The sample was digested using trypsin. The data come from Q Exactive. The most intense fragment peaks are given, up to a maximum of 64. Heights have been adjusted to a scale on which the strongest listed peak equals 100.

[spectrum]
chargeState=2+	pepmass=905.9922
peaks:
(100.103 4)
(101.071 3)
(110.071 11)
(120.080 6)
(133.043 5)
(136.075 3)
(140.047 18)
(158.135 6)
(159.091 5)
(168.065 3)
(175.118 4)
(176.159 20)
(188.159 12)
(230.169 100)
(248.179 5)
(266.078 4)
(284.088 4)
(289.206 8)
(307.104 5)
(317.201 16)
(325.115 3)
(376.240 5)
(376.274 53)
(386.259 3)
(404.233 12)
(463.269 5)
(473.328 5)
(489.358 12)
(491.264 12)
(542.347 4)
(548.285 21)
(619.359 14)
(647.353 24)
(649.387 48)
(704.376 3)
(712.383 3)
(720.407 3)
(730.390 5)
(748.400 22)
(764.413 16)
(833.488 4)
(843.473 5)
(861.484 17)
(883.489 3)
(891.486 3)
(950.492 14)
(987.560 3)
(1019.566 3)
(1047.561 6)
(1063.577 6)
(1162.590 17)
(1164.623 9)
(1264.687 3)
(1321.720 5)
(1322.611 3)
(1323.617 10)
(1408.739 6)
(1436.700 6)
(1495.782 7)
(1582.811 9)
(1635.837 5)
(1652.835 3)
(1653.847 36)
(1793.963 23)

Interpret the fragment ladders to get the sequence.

The 2+ precursor at m/z 905.9922 corresponds to a neutral mass of 1809.970 Da.

Starting from water plus a proton (19.018), the y series reads from the C-terminus:
y1 376.274: +357.256 = K(+229.16)
y2 489.358: +113.084 = L/I
y3 649.387: +160.029 = C(+57.02)
y4 764.413: +115.026 = D
y5 950.492: +186.079 = W
y6 1063.577: +113.085 = L/I
y7 1164.623: +101.046 = T
From: last y ion; to: whole peptide (MH+); difference: 646.35 = residues left unassigned

b ladder, read from the N-terminal end, beginning with a proton (1.007):
b1 317.201: +316.194 = S with the terminal +229.16
b2 404.233: +87.032 = S
b3 491.264: +87.031 = S
b4 548.285: +57.021 = G
b5 647.353: +99.068 = V
b6 748.400: +101.047 = T
b7 861.484: +113.084 = L/I
b8 1047.561: +186.077 = W
b9 1162.590: +115.029 = D
b10 1322.611: +160.021 = C(+57.02)
What remains between the final b ion and the whole peptide (MH+, less water)? 470.36 = a gap (could be K(+229.16) + L/I, in either order)

The sequence assigned to this spectrum is (tmt)-SSSGVTLWDC(cam)IK(tmt), and its computed mass is 1809.970 Da. The ladders do not distinguish L from I.

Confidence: firm, 99%
Annotation:
immonium C(cam) 133.043
immonium W 159.091
intact tag 230.169
a1+ 289.206
b1+ 317.201
a2+ 376.240
y1+ 376.274
b2+ 404.233
a3+ 463.269
y2+ 489.358
b3+ 491.264
b4+ 548.285
a5+ 619.359
b5+ 647.353
y3+ 649.387
y10++ 704.376
a6+ 720.407
b6-H2O+ 730.390
b6+ 748.400
y4+ 764.413
a7+ 833.488
b7-H2O+ 843.473
b7+ 861.484
y5+ 950.492
a8+ 1019.566
b8+ 1047.561
y6+ 1063.577
b9+ 1162.590
y7+ 1164.623
b10+ 1322.611